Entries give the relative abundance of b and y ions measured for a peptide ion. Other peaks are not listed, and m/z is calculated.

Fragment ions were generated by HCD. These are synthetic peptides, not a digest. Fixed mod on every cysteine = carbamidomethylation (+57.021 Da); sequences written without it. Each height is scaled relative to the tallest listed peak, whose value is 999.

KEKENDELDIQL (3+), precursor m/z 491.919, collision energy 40
132.102 999 y1
258.145 80 b2
260.160 40 y2
315.166 40 b5++
372.680 160 b6++
386.240 90 b3
437.201 200 b7++
493.743 120 b8++
515.282 80 b4
551.257 699 b9++
629.325 70 b5
744.352 230 b6
873.395 360 b7
986.479 100 b8
1101.506 450 b9

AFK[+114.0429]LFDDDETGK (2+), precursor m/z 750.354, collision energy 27
147.113 90 y1
204.134 80 y2
219.113 50 b2
305.182 120 y3
434.225 50 y4
461.251 609 b3
549.251 60 y5
574.335 270 b4
641.302 719 y10++
664.278 110 y6
714.836 160 y11++
721.403 80 b5
779.305 300 y7
926.374 849 y8
1039.458 999 y9
1195.527 30 b9
1281.596 150 y10
1296.574 30 b10

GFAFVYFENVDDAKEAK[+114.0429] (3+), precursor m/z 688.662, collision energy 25
205.097 589 b2
261.156 300 y1
276.134 679 b3
332.193 120 y2
423.203 250 b4
445.714 30 y7++
461.235 50 y3
522.271 220 b5
552.270 50 y9++
589.330 110 y4
616.791 170 y10++
660.367 140 y5
685.334 80 b6
690.326 340 y11++
771.857 999 y12++
775.394 130 y6
821.391 579 y13++
890.421 609 y7
894.926 410 y14++
930.444 619 y15++
989.490 140 y8
1075.488 30 b9
1103.533 220 y9
1232.575 140 y10
1379.644 80 y11

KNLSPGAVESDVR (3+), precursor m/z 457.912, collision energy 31
175.119 170 y1
238.627 20 y4++
274.187 799 y2
299.171 20 b6++
334.690 40 b7++
352.682 20 y6++
356.229 50 b3
384.224 20 b8++
389.214 80 y3
443.261 110 b4
465.238 20 y9++
476.246 480 y4
597.336 400 b6
605.289 999 y5
668.373 839 b7
704.357 230 y6
767.441 120 b8
775.394 40 y7
832.416 60 y8

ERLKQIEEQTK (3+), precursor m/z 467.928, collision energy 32
147.113 270 y1
248.160 340 y2
264.169 30 b4++
286.151 350 b2
328.198 390 b5++
376.219 180 y3
384.740 100 b6++
399.235 220 b3
449.261 40 b7++
505.262 420 y4
513.783 110 b8++
527.330 999 b4
577.812 40 b9++
628.336 30 b10++
634.304 809 y5
655.389 370 b5
747.388 539 y6
768.473 50 b6
875.447 50 y7
897.515 50 b7
1026.558 40 b8

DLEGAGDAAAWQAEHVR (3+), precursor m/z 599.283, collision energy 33
175.119 301 y1
229.118 698 b2
274.187 127 y2
358.161 111 b3
411.246 270 y3
415.182 95 b4
463.236 63 y7++
498.754 159 y8++
534.273 159 y9++
540.289 222 y4
569.791 111 y10++
611.326 634 y5
627.305 111 y11++
655.815 174 y12++
691.334 63 y13++
719.845 190 y14++
739.385 761 y6
784.366 95 y15++
925.464 999 y7
996.501 856 y8
1067.538 460 y9
1138.575 174 y10
1253.602 63 y11
1310.624 63 y12